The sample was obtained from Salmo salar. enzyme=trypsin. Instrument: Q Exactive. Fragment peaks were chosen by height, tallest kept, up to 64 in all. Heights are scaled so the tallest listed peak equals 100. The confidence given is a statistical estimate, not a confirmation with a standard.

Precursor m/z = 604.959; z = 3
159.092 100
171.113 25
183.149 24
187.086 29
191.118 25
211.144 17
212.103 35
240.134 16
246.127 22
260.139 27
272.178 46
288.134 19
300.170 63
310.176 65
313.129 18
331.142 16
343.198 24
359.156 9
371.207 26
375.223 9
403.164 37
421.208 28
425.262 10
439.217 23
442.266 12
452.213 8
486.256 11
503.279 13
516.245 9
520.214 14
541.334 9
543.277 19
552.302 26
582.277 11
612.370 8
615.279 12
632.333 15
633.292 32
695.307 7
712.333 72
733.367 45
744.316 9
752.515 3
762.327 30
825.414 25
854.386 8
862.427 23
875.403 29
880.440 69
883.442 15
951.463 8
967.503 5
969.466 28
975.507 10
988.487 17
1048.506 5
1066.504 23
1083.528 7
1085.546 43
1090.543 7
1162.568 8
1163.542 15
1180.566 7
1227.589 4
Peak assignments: imm. W 159.092, y(5) 712.333, y(2) 310.176, b(2) 300.170, a(2) 272.178, internal-C(cam)LE 403.164, internal-PN 212.103, y(8) 969.466, y(3)-H2O 421.208, b(3) 371.207, y(4) 552.302, y(6) 825.414, internal-GL 171.113, y(3) 439.217, internal-GLC(cam) 331.142, y(10)-NH3 1163.542, internal-WAFD 520.214, y(10)-NH3++ 582.277, internal-LC(cam)LE 516.245, y(8)-H2O 951.463, y(5)-NH3 695.307, y(10) 1180.566
Match: IWAFDPNSGLC(cam)LEYK (prob. 0.99)
Modified residues: carbamidomethylation on C11
Theoretical neutral mass: 1811.8553 Da
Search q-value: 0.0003
Taxon: Salmo salar
Observed mass: 1811.855 Da
Order taken from the database: I1-W2, F4-D5, P6-N7, S8-G9, Y14-K15